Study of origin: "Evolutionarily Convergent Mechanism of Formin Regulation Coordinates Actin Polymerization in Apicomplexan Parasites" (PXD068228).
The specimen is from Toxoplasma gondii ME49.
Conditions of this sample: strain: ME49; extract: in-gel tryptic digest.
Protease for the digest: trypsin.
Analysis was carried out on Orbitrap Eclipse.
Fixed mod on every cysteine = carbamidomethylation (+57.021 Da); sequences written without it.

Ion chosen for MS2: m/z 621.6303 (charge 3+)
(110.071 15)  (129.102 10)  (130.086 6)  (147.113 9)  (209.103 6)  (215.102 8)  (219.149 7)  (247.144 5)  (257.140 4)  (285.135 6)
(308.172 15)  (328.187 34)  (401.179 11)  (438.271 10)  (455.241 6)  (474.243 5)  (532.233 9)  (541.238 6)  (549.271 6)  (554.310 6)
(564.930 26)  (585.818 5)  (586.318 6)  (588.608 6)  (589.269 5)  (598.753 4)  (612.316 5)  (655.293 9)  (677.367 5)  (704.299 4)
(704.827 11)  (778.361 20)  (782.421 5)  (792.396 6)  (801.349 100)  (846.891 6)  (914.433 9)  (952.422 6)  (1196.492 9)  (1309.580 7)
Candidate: VAHFVLDECDKCLEK - 0.99
Modified residues: only the fixed ones | Chemical formula: C80H127N21O26S2 | Monoisotopic mass: 1861.8703 Da | Matched intensity: 54% | Cleavages seen: 12 of 14 | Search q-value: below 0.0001 | From protein: RNA helicase (DDX39, A0A125YNR2) | Position in protein: 198-212 | Protein's organism: Toxoplasma gondii | Order not fixed by the main ion series: C12-E14
Fragment ions:
imm(H)	110.071
y(1)-18	129.102
y(1)-17	130.086
y(1)	147.113
b(3)	308.172
int VLD	328.187
b(4)	455.241
y(8)^2	541.238
y(4)	549.271
b(5)	554.310
y(13)^3	564.930
y(14)^3	588.608
y(9)^2	598.753
y(10)^2	655.293
y(5)	677.367
y(11)^2	704.827
y(12)^2	778.361
b(7)	782.421
y(6)	792.396
y(13)^2	846.891
y(7)	952.422
y(9)	1196.492
y(10)	1309.580